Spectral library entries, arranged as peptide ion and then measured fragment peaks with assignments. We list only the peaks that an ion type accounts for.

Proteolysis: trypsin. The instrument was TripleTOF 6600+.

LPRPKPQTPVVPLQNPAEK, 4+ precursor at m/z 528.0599
129.104	2	y_1-H2O
147.113	2	y_1
169.133	2	int. PV-CO
183.150	6	a_2
197.128	2	int. PV
211.148	3	b_2
258.147	2	y_2-H2O
276.152	3	y_2
296.199	2	int. PVV
339.207	5	b_9+++
367.243	2	b_3
412.184	2	int. NPAE
440.238	1	y_8-NH3++
444.246	15	y_4
558.290	19	y_5
621.336	2	int. PLQNPA
668.330	3	y_6-H2O
669.320	11	y_6-NH3
686.344	34	y_6
799.424	7	y_7
817.499	1	b_7
879.457	1	y_8-NH3
896.483	44	y_8
918.548	1	b_8
1015.608	2	b_9
1086.677	3	a_10
1096.655	7	b_10-H2O
1114.670	34	b_10
1185.746	3	a_11
1195.737	9	b_11-H2O
1213.748	100	b_11
1423.885	5	b_13
1551.925	2	b_14
How sure: confident

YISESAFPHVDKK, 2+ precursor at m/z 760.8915
136.074	6	imm. Y
147.112	3	y_1
235.118	1	int. PH
249.160	19	a_2
257.198	1	y_2-H2O
275.209	8	y_2
277.153	9	b_2
304.115	1	int. SES
364.186	3	b_3
390.234	5	y_3
449.216	4	int. PHVD
475.211	2	b_4-H2O
489.305	3	y_4
577.312	2	int. PHVDK
579.300	2	y_10++
626.366	1	y_5
651.304	3	b_6
679.355	3	y_12++
723.416	18	y_6
751.896	4	precursor-H2O++
780.355	3	b_7-H2O
852.466	1	y_7-H2O
870.482	7	y_7
941.522	4	y_8
1028.553	9	y_9
1032.483	2	b_9
1131.535	4	b_10
1157.598	2	y_10
1226.630	2	y_11-H2O
1244.632	39	y_11
1246.564	10	b_11
1374.673	3	b_12
1520.778	100	precursor
How sure: confident

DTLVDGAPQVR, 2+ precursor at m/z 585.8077
169.096	7	int. AP
217.081	25	b_2
312.153	41	b_3-H2O
482.259	8	y_4-NH3
499.294	50	y_4
570.333	17	y_5
627.350	67	y_6
742.386	100	y_7
841.439	42	y_8
954.529	25	y_9
How sure: confident

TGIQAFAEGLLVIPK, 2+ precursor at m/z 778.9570
147.113	45	y_1
244.168	89	y_2
272.167	33	b_3
357.252	45	y_3
601.312	45	b_6-NH3
618.329	22	b_6
634.369	22	y_12-H2O++
868.563	45	y_8
939.602	67	y_9
1086.654	100	y_10
1157.674	56	y_11
1200.666	25	b_12
1268.729	22	y_12-NH3
1285.751	67	y_12
How sure: confident